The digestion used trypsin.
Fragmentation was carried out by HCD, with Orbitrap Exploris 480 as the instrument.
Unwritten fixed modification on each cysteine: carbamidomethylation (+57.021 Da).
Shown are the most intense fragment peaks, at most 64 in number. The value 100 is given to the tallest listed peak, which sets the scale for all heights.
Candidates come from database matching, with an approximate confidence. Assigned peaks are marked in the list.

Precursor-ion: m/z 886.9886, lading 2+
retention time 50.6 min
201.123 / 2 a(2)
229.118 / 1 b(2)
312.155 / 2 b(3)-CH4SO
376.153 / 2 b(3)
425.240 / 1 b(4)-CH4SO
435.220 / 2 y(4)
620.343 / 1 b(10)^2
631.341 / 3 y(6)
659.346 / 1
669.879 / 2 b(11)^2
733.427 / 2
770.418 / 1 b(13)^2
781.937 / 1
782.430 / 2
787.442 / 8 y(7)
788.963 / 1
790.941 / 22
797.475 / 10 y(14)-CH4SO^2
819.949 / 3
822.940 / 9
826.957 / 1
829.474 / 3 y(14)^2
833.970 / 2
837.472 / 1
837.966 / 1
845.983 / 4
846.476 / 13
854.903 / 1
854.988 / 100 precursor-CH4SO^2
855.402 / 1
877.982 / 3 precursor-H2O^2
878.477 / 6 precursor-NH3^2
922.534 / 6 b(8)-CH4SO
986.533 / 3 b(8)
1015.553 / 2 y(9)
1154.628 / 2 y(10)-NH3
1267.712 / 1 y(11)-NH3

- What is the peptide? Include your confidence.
  - DIM(+15.99)LIRLDRPVSNSK (confidence 0.99)

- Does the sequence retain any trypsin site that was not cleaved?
  1 skipped, after R6.

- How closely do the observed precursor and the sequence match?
  Error +0.7 ppm vs. calculated m/z 886.9880.